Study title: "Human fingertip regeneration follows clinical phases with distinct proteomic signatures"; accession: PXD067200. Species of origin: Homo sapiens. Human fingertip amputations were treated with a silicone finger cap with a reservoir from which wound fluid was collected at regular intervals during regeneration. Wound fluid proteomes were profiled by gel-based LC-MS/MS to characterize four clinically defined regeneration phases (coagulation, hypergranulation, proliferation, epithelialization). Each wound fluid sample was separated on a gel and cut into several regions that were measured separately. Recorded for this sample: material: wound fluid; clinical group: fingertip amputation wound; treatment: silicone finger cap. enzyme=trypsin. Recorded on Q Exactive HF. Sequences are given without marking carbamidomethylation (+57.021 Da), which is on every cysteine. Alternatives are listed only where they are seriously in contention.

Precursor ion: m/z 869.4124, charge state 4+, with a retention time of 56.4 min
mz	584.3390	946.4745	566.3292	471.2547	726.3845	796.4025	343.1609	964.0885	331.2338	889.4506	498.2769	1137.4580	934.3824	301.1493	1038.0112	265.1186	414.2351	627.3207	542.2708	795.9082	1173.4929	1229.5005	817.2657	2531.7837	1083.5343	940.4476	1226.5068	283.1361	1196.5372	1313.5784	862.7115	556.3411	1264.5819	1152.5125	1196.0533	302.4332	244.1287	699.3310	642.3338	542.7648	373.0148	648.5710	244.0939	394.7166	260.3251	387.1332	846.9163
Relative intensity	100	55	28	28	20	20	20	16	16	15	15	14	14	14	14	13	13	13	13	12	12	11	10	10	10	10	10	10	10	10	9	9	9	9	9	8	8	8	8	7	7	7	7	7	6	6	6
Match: AVGDKLPECEADDGCPK(ac)PPEIAHGYVEHSVR [speculative]
Measured neutral mass: 3473.620 Da
Peak identities:
584.3390,b6
946.4745,y8
566.3292,b6-H2O
471.2547,b5
726.3845,y6
343.1609,b4
889.4506,y7
498.2769,y4
934.3824,b17-NH3++
301.1493,internal GDK
1038.0112,y18++
414.2351,internal GDKL
627.3207,y5
542.2708,y9++
795.9082,y14++
1083.5343,y9
1196.5372,b22++
862.7115,b24+++
556.3411,a6
244.1287,internal DK
387.1332,internal PEC